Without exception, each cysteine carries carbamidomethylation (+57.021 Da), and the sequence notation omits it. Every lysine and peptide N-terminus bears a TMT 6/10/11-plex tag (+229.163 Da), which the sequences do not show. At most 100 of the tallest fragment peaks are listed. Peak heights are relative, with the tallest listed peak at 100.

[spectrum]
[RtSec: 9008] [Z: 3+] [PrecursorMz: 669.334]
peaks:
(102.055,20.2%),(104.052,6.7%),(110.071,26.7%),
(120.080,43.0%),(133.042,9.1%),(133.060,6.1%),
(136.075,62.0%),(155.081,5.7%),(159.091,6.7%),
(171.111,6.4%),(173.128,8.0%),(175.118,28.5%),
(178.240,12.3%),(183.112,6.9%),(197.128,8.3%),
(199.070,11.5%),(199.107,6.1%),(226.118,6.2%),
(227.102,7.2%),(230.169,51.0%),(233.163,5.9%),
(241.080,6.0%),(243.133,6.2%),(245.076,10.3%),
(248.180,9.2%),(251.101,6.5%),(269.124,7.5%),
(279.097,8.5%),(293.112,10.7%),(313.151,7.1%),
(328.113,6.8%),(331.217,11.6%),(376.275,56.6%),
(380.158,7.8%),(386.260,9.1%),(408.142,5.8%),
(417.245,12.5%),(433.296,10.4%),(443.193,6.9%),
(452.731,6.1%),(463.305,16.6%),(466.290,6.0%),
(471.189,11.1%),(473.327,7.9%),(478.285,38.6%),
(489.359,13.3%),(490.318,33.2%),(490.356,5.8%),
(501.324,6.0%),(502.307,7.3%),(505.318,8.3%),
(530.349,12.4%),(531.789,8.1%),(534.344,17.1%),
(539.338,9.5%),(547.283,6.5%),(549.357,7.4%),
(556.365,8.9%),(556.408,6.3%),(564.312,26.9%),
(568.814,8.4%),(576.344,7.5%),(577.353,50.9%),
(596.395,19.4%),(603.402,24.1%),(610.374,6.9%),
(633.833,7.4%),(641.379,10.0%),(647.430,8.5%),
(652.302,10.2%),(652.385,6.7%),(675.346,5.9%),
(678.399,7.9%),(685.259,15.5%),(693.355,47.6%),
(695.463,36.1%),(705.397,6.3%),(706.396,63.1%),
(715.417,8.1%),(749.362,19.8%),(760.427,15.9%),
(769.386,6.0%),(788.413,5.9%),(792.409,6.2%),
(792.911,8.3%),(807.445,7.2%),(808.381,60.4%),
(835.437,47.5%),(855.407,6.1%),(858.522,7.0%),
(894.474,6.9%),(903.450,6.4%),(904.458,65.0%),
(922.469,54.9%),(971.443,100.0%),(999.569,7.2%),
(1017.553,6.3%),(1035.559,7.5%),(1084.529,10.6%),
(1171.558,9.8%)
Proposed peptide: TFVEESIYDEFLER (very strong, 99%)
Molecular formula: C89[13C]4H137N18[15N]O30 | Calculated monoisotopic mass: 2004.9883 Da | Cleavages seen: 12 of 13 | Protein match: Aldehyde dehydrogenase domain-containing protein (ALDH1B1, A0ABI7WQ65) | Protein positions: 327-340 | Organism: Felis catus | Measured neutral mass: 2004.980 Da
Ion assignments:
- 102.055: E immonium
- 120.080: F immonium
- 136.075: Y immonium
- 175.118: y1
- 230.169: tag ion
- 243.133: int LE
- 245.076: int DE
- 251.101: int YD-CO
- 279.097: int YD
- 331.217: b1
- 408.142: int YDE
- 417.245: y3
- 478.285: b2
- 547.283: y4-NH3
- 549.357: a3
- 564.312: y4
- 577.353: b3
- 675.346: y5-H2O
- 678.399: a4
- 693.355: y5
- 706.396: b4
- 807.445: a5
- 808.381: y6
- 835.437: b5
- 894.474: a6
- 904.458: b6-H2O
- 922.469: b6
- 971.443: y7
- 1035.559: b7
- 1084.529: y8
- 1171.558: y9

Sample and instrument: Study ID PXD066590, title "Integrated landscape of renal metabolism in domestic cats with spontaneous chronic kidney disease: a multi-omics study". Species of origin: Felis catus. Sample conditions: material: kidney cortex. Enzyme: trypsin. Acquisition instrument: Orbitrap Fusion Lumos.